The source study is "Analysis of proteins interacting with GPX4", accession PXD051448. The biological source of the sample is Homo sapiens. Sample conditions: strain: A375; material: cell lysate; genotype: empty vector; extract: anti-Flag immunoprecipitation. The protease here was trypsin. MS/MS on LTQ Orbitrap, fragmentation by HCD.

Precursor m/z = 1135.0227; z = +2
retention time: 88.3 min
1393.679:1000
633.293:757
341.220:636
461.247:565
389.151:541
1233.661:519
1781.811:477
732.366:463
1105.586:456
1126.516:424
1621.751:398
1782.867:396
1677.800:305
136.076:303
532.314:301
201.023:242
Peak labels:
389.151 b3
461.247 y4
633.293 y6
732.366 y7
1105.586 y10
1126.516 prec-NH3²⁺
1233.661 y12
1393.679 y13
1781.811 y16
Plausible peptides:
1. QMEVC(cam)EVC(cam)GAFLIVGDAQSR | 90%
PTMs: carbamidomethylation on C5 and carbamidomethylation on C8 | Molecular formula: C94H153N27O32S3 | Theoretical neutral mass: 2268.0337 Da | Precursor error: -1.3 ppm | Cleavages seen: 8 of 19 | Protein's organism: Homo sapiens | Observed mass: 2268.031 Da | Residues whose order the peaks leave open: Q1-E3, C5-V7, G9-A10, F11-I13, G15-D16, A17-R20